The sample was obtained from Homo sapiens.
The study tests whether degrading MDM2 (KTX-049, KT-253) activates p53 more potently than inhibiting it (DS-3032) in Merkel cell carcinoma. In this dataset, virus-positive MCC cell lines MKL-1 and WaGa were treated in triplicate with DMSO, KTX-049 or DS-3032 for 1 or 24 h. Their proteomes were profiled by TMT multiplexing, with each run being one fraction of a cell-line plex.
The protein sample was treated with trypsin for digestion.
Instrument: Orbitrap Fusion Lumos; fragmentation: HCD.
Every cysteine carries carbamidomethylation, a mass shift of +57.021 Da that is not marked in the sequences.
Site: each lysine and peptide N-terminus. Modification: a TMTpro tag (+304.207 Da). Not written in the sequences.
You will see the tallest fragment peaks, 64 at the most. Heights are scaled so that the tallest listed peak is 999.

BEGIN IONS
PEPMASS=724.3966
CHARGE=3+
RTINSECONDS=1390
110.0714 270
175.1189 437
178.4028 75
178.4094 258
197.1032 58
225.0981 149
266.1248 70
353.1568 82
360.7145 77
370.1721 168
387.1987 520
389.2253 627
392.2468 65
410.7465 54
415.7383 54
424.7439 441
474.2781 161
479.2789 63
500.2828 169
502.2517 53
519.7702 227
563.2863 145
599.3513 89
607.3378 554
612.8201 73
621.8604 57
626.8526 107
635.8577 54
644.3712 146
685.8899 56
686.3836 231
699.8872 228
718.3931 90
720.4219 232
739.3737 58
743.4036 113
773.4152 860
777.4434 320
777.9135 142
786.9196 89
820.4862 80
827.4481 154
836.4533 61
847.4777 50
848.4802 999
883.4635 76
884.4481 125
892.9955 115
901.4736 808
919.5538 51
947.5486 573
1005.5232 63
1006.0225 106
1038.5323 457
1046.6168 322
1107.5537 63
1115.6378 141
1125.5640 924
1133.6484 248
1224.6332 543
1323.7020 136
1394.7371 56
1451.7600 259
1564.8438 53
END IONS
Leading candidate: SSQIGAVVSHQSSVIPDR (very strong)
Modifications: only the fixed ones
Chemical formula: C86[13C]7H156N26[15N]2O31
Precursor error: +0.6 ppm
Matched intensity: 84%
Backbone bonds with an ion: 16 of 17
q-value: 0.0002
Protein: Pyridoxine-5'-phosphate oxidase (PNPO, Q9NVS9)
Residues: 164-181
Taxon: Homo sapiens
Observed mass: 2170.168 Da
Stretches of unproven order: P16-D17
What each peak is: 110.0714: imm(H) | 175.1189: y_1 | 197.1032: int. SH-CO | 225.0981: int. SH | 266.1248: int. HQ | 353.1568: int. SHQ | 370.1721: y_3-NH3 | 387.1987: y_3 | 392.2468: b_1 | 479.2789: b_2 | 500.2828: y_4 | 519.7702: y_9²⁺ | 563.2863: y_10²⁺ | 599.3513: y_5 | 607.3378: b_3 | 612.8201: y_11²⁺ | 626.8526: b_10-H2O²⁺ | 635.8577: b_10²⁺ | 686.3836: y_6 | 699.8872: b_11²⁺ | 718.3931: prec-H2O³⁺ | 720.4219: b_4 | 743.4036: b_12²⁺ | 773.4152: y_7 | 777.4434: b_5 | 777.9135: b_13-H2O²⁺ | 786.9196: b_13²⁺ | 820.4862: a_6 | 827.4481: b_14-H2O²⁺ | 836.4533: b_14²⁺ | 848.4802: b_6 | 883.4635: y_8-H2O | 884.4481: y_8-NH3 | 892.9955: b_15²⁺ | 901.4736: y_8 | 919.5538: a_7 | 947.5486: b_7 | 1038.5323: y_9 | 1046.6168: b_8 | 1107.5537: y_10-H2O | 1115.6378: b_9-H2O | 1125.5640: y_10 | 1133.6484: b_9 | 1224.6332: y_11 | 1323.7020: y_12 | 1394.7371: y_13 | 1451.7600: y_14 | 1564.8438: y_15